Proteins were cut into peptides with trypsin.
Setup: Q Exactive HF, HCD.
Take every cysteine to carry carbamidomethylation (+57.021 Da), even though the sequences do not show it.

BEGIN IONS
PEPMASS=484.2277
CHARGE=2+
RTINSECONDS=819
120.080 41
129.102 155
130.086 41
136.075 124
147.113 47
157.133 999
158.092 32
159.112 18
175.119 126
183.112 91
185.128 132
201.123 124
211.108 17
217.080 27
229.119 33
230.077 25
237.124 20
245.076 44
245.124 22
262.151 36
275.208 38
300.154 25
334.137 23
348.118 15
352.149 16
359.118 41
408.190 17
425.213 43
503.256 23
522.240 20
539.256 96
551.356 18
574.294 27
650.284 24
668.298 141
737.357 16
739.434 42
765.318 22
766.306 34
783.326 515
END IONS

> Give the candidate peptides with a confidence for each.
1) AIDENYSR (confident, 99%)

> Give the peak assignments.
a2 at 157.13 | y6 at 783.33 | y5 at 668.30 | b2 at 185.13 | y1 at 175.12 | Y immonium at 136.08 | internal ID-CO at 201.12 | y4 at 539.26 | internal DE at 245.08 | y3 at 425.21 | internal DEN at 359.12 | y2 at 262.15 | y6-NH3 at 766.31 | internal ID at 229.12 | y1-NH3 at 158.09 | internal DE-CO at 217.08 | b3 at 300.15 | y5-H2O at 650.28 | y2-NH3 at 245.12 | y6-H2O at 765.32 | y3-NH3 at 408.19

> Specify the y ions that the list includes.
y1, y2, y3, y4, y5 and y6.

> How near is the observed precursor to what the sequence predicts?
Theory gives m/z 484.2276; the error is then +0.2 ppm.

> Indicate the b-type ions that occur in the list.
b2 and b3.